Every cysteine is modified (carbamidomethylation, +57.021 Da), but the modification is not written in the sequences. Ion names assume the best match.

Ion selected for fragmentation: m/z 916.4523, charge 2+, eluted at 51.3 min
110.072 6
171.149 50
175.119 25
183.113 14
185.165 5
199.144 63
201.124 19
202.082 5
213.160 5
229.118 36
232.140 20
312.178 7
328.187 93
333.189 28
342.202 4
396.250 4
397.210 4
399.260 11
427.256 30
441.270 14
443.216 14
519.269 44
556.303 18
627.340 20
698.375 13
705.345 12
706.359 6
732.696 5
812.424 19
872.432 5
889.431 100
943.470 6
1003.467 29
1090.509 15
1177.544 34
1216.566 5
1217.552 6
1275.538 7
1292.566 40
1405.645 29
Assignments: y1 +R 175.12, y2 +G 232.14, y3 +T 333.19, y4 +W 519.27, y5 +W 705.35, y7 +PS 889.43, y8 +N 1003.47, y9 +S 1090.51, y10 +S 1177.54, y11 +D 1292.57, y12 +L 1405.65, b2 +VV 199.14, b3 +E 328.19, b4 +V 427.26, b9 943.47, y11-NH3 1275.54, a2 171.15, a4 399.26, internal-VL-CO 185.17, internal-VE-CO 201.12, internal-SN 202.08, internal-VL 213.16, internal-VE 229.12, internal-EVL 342.20, internal-VEVL 441.27
Peptide call: VVEVLDSSNPSWWTGR
ID confidence: very strong
Also possible: none in contention
Formula: C82H122N22O26
Calculated monoisotopic mass: 1830.8901 Da
Precursor error: -0.0 ppm
Source protein: GRB2-related adapter protein 2 (GRAP2, O75791)
Residues: 297-312
Precursor neutral mass: 1830.890 Da
Residues whose order the peaks leave open: P10-S11

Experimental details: This sample is of Homo sapiens origin. Fragmentation type: HCD.